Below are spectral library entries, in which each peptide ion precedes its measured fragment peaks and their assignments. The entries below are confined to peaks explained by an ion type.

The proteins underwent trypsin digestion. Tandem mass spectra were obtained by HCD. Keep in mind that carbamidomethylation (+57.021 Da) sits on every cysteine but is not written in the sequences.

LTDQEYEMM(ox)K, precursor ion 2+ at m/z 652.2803
```
{147.11, 34%} [y1]
{187.14, 100%} [a2]
{197.13, 8%} [b2-H2O]
{215.14, 61%} [b2]
{217.08, 11%} [internal TD]
{230.15, 14%} [y2-CH4SO]
{244.09, 36%} [internal DQ]
{258.11, 9%} [internal QE]
{293.11, 13%} [internal EY]
{294.15, 52%} [y2]
{312.15, 14%} [b3-H2O]
{330.17, 9%} [b3]
{345.14, 12%} [internal TDQ]
{361.19, 15%} [y3-CH4SO]
{373.14, 18%} [internal DQE]
{425.19, 50%} [y3]
{478.69, 11%} [y7-H2O(2+)]
{479.20, 13%} [y7-H2O(2+) iso1]
{490.24, 15%} [y4-CH4SO]
{536.22, 10%} [y4-H2O]
{554.23, 21%} [y4]
{587.26, 12%} [b5]
{643.77, 12%} [precursor-NH3(2+)]
{717.29, 50%} [y5]
{782.34, 35%} [y6-CH4SO]
{828.32, 14%} [y6-H2O]
{846.34, 32%} [y6]
{910.39, 18%} [y7-CH4SO]
{957.38, 18%} [y7-NH3]
{974.39, 18%} [y7]
{1089.42, 59%} [y8]
{1126.47, 20%} [y9-CH4SO]
{1190.47, 39%} [y9]
```
Certainty: highly likely, 90%
Other contenders: LTDQEYEM(ox)MK: less likely, 10%

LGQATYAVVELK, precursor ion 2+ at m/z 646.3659
```
{147.11, 21%} [y1]
{171.11, 36%} [b2]
{172.11, 6%} [internal QA-CO]
{186.09, 35%} [internal GQ]
{200.10, 5%} [internal QA]
{229.12, 8%} [internal VE]
{235.11, 15%} [internal YA]
{257.12, 19%} [internal GQA]
{260.20, 41%} [y2]
{270.18, 5%} [internal AVV]
{271.18, 13%} [a3]
{299.17, 75%} [b3]
{318.14, 7%} [internal ATY-H2O]
{328.19, 12%} [internal VVE]
{334.18, 10%} [internal YAV]
{336.15, 22%} [internal ATY]
{370.21, 13%} [b4]
{371.23, 28%} [y3-H2O]
{389.24, 32%} [y3]
{399.22, 12%} [internal AVVE]
{407.19, 23%} [internal ATYA]
{435.22, 17%} [internal TYAV]
{453.25, 6%} [b5-H2O]
{488.31, 61%} [y4]
{552.31, 17%} [y10-H2O(2+)]
{587.38, 43%} [y5]
{616.30, 6%} [b6-H2O]
{658.41, 69%} [y6]
{821.48, 62%} [y7]
{922.53, 100%} [y8]
{975.55, 18%} [y9-H2O]
{993.56, 85%} [y9]
{1104.60, 6%} [y10-NH3]
{1161.61, 13%} [y11-NH3]
{1178.64, 33%} [y11]
```
Certainty: almost certain, 99%

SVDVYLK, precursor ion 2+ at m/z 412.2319
```
{147.11, 12%} [y1]
{159.11, 100%} [a2]
{187.11, 21%} [b2]
{215.10, 13%} [internal VD]
{242.19, 2%} [y2-H2O]
{260.20, 18%} [y2]
{263.14, 3%} [internal VY]
{302.13, 4%} [b3]
{378.16, 24%} [internal DVY]
{423.26, 16%} [y3]
{491.25, 1%} [internal DVYL]
{522.33, 7%} [y4]
{637.35, 38%} [y5]
```
Certainty: almost certain, 99%

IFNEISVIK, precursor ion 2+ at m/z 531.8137
```
{147.11, 26%} [y1]
{187.11, 3%} [internal SV]
{201.12, 4%} [internal IS]
{216.10, 5%} [internal NE-CO]
{233.16, 98%} [a2]
{244.09, 32%} [internal NE]
{260.20, 26%} [y2]
{261.16, 18%} [b2]
{262.12, 13%} [internal FN]
{282.18, 6%} [internal ISV-H2O]
{300.19, 4%} [internal ISV]
{357.18, 21%} [internal NEI]
{359.27, 11%} [y3]
{375.20, 4%} [b3]
{391.16, 15%} [internal FNE]
{444.21, 12%} [internal NEIS]
{446.30, 48%} [y4]
{504.25, 10%} [b4]
{559.38, 26%} [y5]
{688.42, 19%} [y6]
{785.44, 13%} [y7-NH3]
{802.47, 100%} [y7]
{949.54, 52%} [y8]
```
Certainty: almost certain, 99%